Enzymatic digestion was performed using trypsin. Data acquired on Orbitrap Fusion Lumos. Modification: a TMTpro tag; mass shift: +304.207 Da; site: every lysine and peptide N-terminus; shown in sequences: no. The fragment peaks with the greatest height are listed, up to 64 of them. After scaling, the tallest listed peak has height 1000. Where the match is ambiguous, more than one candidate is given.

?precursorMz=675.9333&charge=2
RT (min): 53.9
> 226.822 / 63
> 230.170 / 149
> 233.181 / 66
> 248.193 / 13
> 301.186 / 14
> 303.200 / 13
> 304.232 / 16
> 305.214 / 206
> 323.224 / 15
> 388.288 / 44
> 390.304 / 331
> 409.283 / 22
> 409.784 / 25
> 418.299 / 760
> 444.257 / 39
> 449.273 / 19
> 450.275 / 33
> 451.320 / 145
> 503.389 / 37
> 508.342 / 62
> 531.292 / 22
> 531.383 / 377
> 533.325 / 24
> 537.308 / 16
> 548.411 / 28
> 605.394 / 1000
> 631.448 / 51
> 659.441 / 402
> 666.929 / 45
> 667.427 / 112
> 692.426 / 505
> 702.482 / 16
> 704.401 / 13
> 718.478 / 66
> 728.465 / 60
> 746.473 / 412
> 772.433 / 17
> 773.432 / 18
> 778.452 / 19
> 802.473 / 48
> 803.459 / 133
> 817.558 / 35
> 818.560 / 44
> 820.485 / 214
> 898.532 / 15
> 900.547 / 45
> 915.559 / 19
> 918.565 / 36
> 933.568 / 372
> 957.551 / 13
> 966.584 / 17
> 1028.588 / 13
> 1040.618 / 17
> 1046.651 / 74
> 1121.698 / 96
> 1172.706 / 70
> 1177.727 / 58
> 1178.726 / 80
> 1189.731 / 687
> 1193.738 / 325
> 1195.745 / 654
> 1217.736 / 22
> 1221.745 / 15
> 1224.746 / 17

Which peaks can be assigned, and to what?
451.32 [y1+] | 508.34 [y2+] | 605.39 [y3+] | 692.43 [y4+] | 820.49 [y5+] | 933.57 [y6+] | 418.30 [b1+] | 531.38 [b2+] | 659.44 [b3+] | 746.47 [b4+] | 900.55 [b6+] | 802.47 [y5-H2O+] | 803.46 [y5-NH3+] | 915.56 [y6-H2O+] | 728.47 [b4-H2O+] | 390.30 [a1+] | 503.39 [a2+] | 631.45 [a3+] | 718.48 [a4+] | 666.93 [p-H2O++] | 305.21 [tag ion]

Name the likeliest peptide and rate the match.
IIQSPGK
Estimated confidence: near certain
Lower-ranked matches: none close